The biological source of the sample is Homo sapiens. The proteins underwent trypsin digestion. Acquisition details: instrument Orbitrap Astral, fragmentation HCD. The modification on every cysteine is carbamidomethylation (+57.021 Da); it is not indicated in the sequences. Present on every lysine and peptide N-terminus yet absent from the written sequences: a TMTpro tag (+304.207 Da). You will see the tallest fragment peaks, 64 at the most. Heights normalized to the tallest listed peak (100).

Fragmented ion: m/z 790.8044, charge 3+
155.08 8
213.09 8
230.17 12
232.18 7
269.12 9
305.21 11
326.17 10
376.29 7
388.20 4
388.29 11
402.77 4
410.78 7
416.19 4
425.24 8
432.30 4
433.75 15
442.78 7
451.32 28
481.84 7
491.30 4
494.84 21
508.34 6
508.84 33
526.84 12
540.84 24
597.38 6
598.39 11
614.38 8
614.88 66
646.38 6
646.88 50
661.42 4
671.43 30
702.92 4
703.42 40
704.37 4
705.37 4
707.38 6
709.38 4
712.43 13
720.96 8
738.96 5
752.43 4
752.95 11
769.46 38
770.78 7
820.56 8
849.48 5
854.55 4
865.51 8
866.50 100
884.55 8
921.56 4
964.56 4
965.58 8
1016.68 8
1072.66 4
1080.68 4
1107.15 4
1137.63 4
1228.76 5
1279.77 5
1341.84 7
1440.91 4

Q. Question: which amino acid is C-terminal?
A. The residue is lysine (K).

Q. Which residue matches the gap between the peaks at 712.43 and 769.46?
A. The match is glycine (G): gap 57.03, residue mass 57.02.

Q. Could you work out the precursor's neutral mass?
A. 2369.391 Da, i.e. (m/z − 1.00728) × 3.

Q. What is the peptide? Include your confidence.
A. M[+15.9949]KPVPDLVPGNFK [0.99]

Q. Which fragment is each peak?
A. 155.08 PG internal, 213.09 PD internal, 269.12 PGN internal, 305.21 tag ion, 326.17 PDL internal, 416.19 PGNF internal, 425.24 y5-NH3 2+, 433.75 y5 2+, 442.78 b2 2+, 451.32 y1, 491.30 b3 2+, 540.84 b4 2+, 598.39 y2, 646.88 b6 2+, 703.42 b7 2+, 712.43 y3, 752.43 y4-NH3, 752.95 b8 2+, 769.46 y4, 820.56 b2-CH4SO, 849.48 y5-NH3, 866.50 y5, 884.55 b2, 964.56 b3-NH3, 965.58 y6, 1080.68 b4, 1228.76 b6-CH4SO, 1341.84 b7-CH4SO, 1440.91 b8-CH4SO

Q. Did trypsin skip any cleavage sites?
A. None.

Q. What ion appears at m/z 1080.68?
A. m/z 1080.68 is labelled b4, which refers to the first 4 residues (MKPV), charge 1+.